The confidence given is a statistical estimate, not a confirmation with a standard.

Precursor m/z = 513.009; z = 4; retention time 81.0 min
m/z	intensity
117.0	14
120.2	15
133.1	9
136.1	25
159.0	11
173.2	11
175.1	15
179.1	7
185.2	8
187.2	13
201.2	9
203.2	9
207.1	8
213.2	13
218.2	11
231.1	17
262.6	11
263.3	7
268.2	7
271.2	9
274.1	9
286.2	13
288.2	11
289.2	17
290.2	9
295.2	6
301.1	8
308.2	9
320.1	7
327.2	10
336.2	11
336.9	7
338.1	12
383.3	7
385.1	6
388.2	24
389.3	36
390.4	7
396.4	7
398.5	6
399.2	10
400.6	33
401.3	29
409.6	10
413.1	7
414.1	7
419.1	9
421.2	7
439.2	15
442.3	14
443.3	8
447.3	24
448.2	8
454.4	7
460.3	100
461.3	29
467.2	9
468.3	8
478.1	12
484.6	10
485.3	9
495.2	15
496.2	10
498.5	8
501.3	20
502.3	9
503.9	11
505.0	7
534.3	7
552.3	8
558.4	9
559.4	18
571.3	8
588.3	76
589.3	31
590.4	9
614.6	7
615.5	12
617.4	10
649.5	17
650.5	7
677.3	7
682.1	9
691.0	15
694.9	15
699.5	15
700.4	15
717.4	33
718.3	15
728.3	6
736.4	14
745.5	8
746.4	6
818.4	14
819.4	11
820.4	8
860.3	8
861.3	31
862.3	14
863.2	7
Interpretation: ERGSEEICVTEEKVAELK (tentative)
Fragment assignments: 389.3 = y3 +ELK | 460.3 = y4 +A | 286.2 = b2 +ER | 401.3 = b7 2+ | 617.4 = b11 2+ | 268.2 = b2-H2O | 413.1 = b4-NH3 | 559.4 = y5 or b5 | 390.4 = y3 M+1 | 461.3 = y4 M+1

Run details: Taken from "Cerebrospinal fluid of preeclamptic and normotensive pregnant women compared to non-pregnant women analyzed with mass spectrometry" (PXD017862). Organism: Homo sapiens. Experimental condition: material: cerebrospinal fluid. Protease for the digest: trypsin. Spectra from Orbitrap Fusion Lumos, fragmentation method HCD. The fragment scans are low resolution (about ±0.5 m/z).